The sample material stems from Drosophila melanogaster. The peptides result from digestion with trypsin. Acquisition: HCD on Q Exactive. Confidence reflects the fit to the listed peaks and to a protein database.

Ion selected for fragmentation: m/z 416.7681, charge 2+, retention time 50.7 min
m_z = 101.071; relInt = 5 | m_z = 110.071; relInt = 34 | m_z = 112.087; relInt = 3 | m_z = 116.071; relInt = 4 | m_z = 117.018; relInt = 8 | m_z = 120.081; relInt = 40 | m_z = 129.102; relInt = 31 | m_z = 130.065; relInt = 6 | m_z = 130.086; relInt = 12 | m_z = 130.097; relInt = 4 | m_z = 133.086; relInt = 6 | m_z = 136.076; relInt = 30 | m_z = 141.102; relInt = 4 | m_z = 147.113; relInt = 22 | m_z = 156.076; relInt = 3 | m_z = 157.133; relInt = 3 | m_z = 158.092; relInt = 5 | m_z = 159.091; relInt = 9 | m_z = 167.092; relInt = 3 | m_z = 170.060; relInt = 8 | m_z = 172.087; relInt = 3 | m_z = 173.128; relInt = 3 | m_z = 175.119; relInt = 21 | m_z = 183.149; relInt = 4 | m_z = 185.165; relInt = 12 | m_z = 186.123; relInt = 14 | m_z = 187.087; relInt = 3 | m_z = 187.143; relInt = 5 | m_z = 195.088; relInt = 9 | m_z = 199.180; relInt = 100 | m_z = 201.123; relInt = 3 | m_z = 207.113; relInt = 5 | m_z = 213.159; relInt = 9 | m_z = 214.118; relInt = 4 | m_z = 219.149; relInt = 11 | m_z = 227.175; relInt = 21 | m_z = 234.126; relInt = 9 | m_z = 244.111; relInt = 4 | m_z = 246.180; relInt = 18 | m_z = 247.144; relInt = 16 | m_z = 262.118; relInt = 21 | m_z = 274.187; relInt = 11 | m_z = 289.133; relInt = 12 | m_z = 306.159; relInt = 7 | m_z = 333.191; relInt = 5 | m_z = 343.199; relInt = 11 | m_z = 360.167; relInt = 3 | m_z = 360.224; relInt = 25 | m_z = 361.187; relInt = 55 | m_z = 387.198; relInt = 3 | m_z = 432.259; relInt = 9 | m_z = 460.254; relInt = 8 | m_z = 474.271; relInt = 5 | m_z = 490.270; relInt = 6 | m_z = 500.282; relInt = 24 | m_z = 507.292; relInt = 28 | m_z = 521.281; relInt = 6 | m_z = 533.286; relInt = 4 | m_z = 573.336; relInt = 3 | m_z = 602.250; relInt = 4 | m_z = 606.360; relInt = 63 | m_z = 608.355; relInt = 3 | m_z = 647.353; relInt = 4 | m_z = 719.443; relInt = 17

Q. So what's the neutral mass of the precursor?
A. It is 831.522 Da, since (m/z − 1.00728) × 2 gives that value.

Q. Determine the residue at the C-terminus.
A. That is lysine (K).

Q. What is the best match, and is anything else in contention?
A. IIVFNVK
Confidence in the match: 0.99
Runners-up: none in contention

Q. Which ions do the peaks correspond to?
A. 120.08: imm. F | 129.10: y(1)-H2O | 130.09: y(1)-NH3 | 147.11: y(1) | 185.17: int IV-CO | 186.12: int NV-CO | 199.18: a(2) | 213.16: int IV | 214.12: int NV | 219.15: int VF-CO | 227.18: b(2) | 234.13: int FN-CO | 246.18: y(2) | 247.14: int VF | 262.12: int FN | 343.20: y(3)-NH3 | 360.22: y(3) | 361.19: int VFN | 460.25: int VFNV | 474.27: int IVFN | 490.27: y(4)-NH3 | 507.29: y(4) | 606.36: y(5) | 719.44: y(6)

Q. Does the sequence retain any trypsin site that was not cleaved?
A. No.

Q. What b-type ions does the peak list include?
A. b2.

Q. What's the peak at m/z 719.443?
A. The peak at m/z 719.443 is the ion y(6), which here means the last 6 residues (IVFNVK), charge 1+.

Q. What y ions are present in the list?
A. y1, y2, y3, y4, y5 and y6.